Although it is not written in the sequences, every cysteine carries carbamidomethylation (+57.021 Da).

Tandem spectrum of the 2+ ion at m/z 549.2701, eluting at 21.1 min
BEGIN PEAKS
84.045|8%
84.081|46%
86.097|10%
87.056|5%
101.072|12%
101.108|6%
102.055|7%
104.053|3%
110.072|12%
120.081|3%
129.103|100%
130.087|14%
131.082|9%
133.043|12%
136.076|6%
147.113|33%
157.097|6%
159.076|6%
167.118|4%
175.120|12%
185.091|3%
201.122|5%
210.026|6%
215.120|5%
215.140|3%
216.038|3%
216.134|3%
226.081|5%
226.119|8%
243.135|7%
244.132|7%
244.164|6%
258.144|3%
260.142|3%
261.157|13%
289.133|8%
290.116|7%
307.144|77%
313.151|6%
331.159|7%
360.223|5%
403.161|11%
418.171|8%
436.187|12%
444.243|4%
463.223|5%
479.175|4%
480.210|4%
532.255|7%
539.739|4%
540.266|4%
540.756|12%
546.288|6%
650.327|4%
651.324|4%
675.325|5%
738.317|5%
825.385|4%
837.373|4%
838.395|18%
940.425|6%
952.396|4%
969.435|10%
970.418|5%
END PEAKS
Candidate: KMYEGEVNK 99%
Mods: none
Chemical formula: C47H76N12O16S
Error: +3.1 ppm
Intensity explained: 50%
Protein's organism: Ectocarpus siliculosus
Measured neutral mass: 1096.526 Da
Order not fixed by the main ion series: G5-E6
Labelled peaks:
m/z 84.045: immonium E-H2O
m/z 84.081: immonium K-NH3
m/z 87.056: immonium N
m/z 101.108: a1
m/z 102.055: immonium E
m/z 104.053: immonium M
m/z 129.103: y1-H2O
m/z 130.087: y1-NH3
m/z 136.076: immonium Y
m/z 147.113: y1
m/z 244.132: y2-NH3
m/z 260.142: b2
m/z 261.157: y2
m/z 360.223: y3
m/z 479.175: int YEGE
m/z 540.266: precursor-H2O²⁺
m/z 540.756: precursor-NH3²⁺
m/z 546.288: y5
m/z 675.325: y6
m/z 738.317: b6
m/z 837.373: b7
m/z 838.395: y7
m/z 952.396: y8-NH3
m/z 969.435: y8

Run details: Organism of origin: Ectocarpus siliculosus. The sample: strain: Ec32; material: histones from isolated nuclei; extract: acid-extracted histones, SDS-PAGE gel band, protease digest. The proteins were cleaved with trypsin. Instrument = Q Exactive HF-X; fragmentation = HCD.